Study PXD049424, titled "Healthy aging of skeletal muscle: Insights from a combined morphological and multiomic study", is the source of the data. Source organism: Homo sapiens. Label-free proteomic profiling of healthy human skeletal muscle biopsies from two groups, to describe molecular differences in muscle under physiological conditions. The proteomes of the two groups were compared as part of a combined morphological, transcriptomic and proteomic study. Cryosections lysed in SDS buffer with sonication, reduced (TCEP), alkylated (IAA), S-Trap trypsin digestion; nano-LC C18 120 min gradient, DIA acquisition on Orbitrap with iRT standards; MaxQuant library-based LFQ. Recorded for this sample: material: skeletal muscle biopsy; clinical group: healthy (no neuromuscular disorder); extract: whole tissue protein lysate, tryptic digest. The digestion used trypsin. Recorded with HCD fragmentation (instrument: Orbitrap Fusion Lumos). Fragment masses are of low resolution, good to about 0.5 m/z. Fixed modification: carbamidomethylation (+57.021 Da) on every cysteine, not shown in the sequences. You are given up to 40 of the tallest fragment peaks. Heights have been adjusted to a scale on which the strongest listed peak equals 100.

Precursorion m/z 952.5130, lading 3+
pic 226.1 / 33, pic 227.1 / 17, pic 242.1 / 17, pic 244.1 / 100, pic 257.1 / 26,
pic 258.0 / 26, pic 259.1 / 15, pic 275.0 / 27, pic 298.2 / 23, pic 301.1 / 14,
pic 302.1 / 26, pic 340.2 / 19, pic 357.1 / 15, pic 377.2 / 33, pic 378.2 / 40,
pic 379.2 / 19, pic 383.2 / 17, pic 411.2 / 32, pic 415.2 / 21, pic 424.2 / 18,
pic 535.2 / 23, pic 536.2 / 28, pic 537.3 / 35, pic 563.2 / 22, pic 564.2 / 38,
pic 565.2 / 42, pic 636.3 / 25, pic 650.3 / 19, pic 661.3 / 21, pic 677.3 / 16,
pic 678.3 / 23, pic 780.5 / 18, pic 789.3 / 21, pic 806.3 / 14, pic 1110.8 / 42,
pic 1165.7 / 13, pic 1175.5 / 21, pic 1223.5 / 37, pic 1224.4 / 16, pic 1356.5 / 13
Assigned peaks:
226.1	y2-H2O
244.1	y2
340.2	b3
357.1	y3
383.2	a4
411.2	b4
636.3	b6
780.5	y7
1110.8	y21++
1165.7	y10
1223.5	y23++
Plausible peptides:
- LPEAPQPEGPATSSSLQEQKPLNVIPK, highly likely, 90%
PTMs: none | Theoretical neutral mass: 2854.5076 Da | Source protein: Integrin beta-1-binding protein 2 (ITGB1BP2, Q9UKP3) | Observed mass: 2854.517 Da | Order not shown by the fragments: L1-E3, P5-Q6, P7-Q17, E18-K20, P21-V24, P26-K27